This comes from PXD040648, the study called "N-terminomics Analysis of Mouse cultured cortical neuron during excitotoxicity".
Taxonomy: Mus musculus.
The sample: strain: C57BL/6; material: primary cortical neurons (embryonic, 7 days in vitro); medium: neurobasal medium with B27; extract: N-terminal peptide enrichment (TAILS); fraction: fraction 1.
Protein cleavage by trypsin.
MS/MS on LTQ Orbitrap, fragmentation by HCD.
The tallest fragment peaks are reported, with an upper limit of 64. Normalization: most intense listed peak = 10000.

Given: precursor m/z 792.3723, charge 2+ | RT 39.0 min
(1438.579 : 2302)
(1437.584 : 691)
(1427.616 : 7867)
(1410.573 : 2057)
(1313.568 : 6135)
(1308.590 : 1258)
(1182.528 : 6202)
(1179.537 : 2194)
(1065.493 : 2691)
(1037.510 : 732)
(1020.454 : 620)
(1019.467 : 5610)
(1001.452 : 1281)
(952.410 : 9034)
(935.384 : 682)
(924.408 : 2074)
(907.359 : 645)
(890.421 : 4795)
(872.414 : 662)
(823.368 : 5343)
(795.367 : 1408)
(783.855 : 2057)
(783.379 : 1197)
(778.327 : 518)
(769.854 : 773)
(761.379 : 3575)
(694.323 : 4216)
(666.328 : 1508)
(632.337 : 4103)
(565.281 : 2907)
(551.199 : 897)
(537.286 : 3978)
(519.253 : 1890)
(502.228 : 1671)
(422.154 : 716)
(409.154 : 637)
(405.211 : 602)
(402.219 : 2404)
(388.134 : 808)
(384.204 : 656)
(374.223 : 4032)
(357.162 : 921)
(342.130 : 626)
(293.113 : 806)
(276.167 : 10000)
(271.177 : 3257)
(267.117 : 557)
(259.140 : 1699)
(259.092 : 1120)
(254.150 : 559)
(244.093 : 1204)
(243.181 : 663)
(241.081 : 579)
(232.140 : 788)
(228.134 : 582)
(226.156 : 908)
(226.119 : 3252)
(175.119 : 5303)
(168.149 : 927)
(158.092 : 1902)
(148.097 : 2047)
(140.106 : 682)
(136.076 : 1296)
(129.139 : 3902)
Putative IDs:
1) K(+28.03)NMYEEEINETR	medium
2) (+28.03)-KNMYEEEINETR	very low
Too few site-determining ions to place the modification firmly.
Organism: Mus musculus | Precursor neutral mass: 1582.730 Da
Fragment matches for the first candidate: 276.167 y2, 952.410 b7, 1427.616 y11, 1182.528 y9, 1313.568 y10, 1019.467 y8, 823.368 b6, 175.119 y1, 890.421 y7, 694.323 b5, 632.337 y5, 374.223 a3, 537.286 a4, 129.139 a1, 761.379 y6, 271.177 b2, 565.281 b4, 1065.493 b8, 402.219 b3, 1179.537 b9, 783.855 parent-NH3^2, 1410.573 y11-NH3, 158.092 y1-NH3, 519.253 y4, 259.140 y2-NH3, 502.228 y4-NH3, 666.328 a5, 795.367 a6, 136.076 Y immonium, 1001.452 y8-H2O, 1308.590 b10, 244.093 int NE, 259.092 int EE, 551.199 int YEEE, 388.134 int EEE, 293.113 int YE, 422.154 int YEE, 935.384 b7-NH3, 243.181 a2, 872.414 y7-H2O, 384.204 b3-H2O, 409.154 int NMY, 405.211 y3, 228.134 int IN, 241.081 int EE-H2O, 254.150 b2-NH3